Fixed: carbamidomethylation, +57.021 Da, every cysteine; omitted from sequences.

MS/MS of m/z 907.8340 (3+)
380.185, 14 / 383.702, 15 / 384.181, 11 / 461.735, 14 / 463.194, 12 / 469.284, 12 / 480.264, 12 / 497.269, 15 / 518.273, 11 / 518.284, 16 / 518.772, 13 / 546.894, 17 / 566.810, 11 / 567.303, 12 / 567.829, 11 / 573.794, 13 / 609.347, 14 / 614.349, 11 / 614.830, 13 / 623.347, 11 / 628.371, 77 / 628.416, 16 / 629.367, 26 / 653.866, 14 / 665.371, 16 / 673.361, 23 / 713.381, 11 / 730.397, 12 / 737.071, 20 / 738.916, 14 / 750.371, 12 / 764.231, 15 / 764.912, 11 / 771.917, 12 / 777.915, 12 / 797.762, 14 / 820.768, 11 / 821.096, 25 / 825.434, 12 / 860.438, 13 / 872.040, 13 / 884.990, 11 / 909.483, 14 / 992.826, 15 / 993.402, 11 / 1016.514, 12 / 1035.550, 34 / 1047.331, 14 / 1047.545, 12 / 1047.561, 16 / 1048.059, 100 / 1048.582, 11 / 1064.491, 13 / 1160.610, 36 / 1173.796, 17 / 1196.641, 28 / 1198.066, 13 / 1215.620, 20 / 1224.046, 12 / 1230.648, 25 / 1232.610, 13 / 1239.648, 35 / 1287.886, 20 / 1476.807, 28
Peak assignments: {"628.371": "y6", "1476.807": "y13", "738.916": "y13++", "665.371": "b6", "1035.550": "b9", "518.273": "b9++", "566.810": "b10++", "623.347": "b11++", "1047.561": "b18++", "730.397": "y13-NH3++", "614.349": "b11-H2O++", "614.830": "b11-NH3++", "1230.648": "b22-NH3++", "518.772": "b9++ iso1"}
Candidate sequences:
* TLAHLEELQPLPQRPSPWPQASLL (0.55)
* another sequence or form (0.45)

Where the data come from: organism=Homo sapiens. The sample: strain: FreeStyle 293-F; material: cells; treatment: vehicle (DMSO); time: 10 min. Protease: trypsin.